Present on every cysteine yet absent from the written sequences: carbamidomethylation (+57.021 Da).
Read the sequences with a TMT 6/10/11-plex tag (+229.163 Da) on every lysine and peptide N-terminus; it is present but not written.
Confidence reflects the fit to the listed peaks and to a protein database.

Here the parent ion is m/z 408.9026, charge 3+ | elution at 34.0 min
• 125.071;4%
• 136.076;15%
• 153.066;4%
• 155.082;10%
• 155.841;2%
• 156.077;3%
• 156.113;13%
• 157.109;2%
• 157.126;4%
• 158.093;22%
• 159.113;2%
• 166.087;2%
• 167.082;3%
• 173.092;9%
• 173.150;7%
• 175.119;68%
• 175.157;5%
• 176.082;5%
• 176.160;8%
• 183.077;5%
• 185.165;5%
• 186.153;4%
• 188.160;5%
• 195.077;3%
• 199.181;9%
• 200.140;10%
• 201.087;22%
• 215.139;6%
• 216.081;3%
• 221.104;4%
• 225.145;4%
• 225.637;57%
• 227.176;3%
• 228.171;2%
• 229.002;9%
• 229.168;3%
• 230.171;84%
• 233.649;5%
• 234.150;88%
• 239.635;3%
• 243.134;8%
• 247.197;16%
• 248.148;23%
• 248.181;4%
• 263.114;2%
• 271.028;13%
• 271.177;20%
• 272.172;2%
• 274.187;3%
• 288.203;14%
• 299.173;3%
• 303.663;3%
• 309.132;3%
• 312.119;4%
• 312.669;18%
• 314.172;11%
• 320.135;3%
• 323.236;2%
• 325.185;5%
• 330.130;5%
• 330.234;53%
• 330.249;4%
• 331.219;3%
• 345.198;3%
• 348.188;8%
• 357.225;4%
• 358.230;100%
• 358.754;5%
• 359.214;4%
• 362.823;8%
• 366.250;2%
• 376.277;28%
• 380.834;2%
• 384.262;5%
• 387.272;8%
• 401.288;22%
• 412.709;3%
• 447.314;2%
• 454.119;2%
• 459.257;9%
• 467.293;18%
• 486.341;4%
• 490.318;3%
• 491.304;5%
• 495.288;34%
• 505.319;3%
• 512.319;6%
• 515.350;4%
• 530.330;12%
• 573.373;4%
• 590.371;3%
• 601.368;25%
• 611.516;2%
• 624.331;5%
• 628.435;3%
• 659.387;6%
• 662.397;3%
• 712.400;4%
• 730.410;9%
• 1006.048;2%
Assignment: QHEAELLR
Confidence in the match: 99%
Monoisotopic mass: 1223.6825 Da; Explained intensity: 58%; Bonds covered: 7 of 7; Protein: Janus kinase and microtubule-interacting protein 3 (Jakmip3, Q5DTN8); Position in protein: 97-104; Protein's organism: Mus musculus; Measured neutral mass: 1223.686 Da
Fragment ions: 358.230 b1 | 230.171 intact tag | 175.119 y1 | 330.234 a1 | 495.288 b2 | 601.368 y5 | 248.148 b2^2 | 401.288 y3 | 201.087 int EA | 158.093 y1-NH3 | 271.177 y2-NH3 | 467.293 a2 | 312.669 b3^2 | 288.203 y2 | 530.330 y4 | 314.172 int AEL | 199.181 int LL-CO | 730.410 y6 | 173.092 int EA-CO | 243.134 int EL | 348.188 b4^2 | 215.139 int EL-CO | 512.319 y4-H2O | 624.331 b3 | 330.130 int EAE | 183.077 int EA-H2O | 384.262 y3-NH3 | 712.400 y6-H2O | 312.119 int EAE-H2O | 412.709 b5^2 | 227.176 int LL | 239.635 b2-NH3^2 | 303.663 b3-H2O^2 | 157.109 y1-H2O

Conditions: The biological material was derived from Mus musculus. Conditions of this sample: material: spinal cord, Triton X-100 insoluble fraction; extract: 0.5% Triton X-100 insoluble fraction. Protease used: trypsin. Source instrument: Orbitrap Fusion Lumos.